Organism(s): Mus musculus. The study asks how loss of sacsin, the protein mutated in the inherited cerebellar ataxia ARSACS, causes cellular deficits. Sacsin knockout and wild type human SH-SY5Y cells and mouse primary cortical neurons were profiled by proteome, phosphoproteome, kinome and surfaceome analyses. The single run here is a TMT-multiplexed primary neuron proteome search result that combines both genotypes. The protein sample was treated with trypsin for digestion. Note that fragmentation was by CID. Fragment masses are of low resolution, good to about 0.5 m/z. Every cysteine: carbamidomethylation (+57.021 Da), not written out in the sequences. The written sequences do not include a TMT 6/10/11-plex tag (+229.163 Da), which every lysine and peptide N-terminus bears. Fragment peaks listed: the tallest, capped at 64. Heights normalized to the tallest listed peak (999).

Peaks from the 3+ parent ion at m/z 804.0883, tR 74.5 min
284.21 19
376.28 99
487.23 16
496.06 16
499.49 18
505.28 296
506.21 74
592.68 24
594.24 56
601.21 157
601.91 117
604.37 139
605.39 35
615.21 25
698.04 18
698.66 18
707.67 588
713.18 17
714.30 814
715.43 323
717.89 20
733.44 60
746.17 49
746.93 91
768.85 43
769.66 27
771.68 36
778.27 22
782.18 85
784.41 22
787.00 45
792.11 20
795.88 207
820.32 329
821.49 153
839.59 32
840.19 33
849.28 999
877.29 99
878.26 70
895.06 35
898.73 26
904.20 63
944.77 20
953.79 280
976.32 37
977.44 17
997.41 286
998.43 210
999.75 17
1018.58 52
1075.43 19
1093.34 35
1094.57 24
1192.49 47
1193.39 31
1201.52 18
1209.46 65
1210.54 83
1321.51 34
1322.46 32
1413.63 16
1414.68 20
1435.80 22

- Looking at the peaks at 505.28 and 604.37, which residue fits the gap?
  Here the gap is 99.09, a match for valine (V) with its residue mass of 99.07.

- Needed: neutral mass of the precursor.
  Take the m/z, subtract 1.00728, multiply what remains by 3, and you get 2409.243 Da.

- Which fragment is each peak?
  376.28 (y1 +K), 505.28 (y2 +E), 604.37 (y3 +V), 733.44 (y4 +E), 820.32 (y5 +S), 976.32 (y7 +GV), 1201.52 (y9 +PQ), 601.21 (y9^2), 1413.63 (y11 +PD), 707.67 (y11^2), 849.28 (y14^2 +PGE), 898.73 (y15^2 +V), 615.21 (b3 +QEQ), 714.30 (b4 +V), 997.41 (b7 +PGE), 1209.46 (b9 +PD), 717.89 (b11^2 +PQ), 795.88 (b13^2 +GV), 839.59 (b14^2 +S), 904.20 (b15^2 +E), 1192.49 (b9-NH3), 787.00 (b13-H2O^2), 895.06 (b15-H2O^2), 953.79 (b16^2 or y16-H2O^2), 506.21 (y2+i), 715.43 (b4+i), 821.49 (y5+i), 977.44 (y7+i), 998.43 (b7+i), 1193.39 (b9-NH3+i)

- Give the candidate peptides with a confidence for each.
  QEQVPGEPDPQGVSEVEK [99%]

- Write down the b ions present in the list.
  b3, b4, b7, b9, b11, b13, b14 and b15.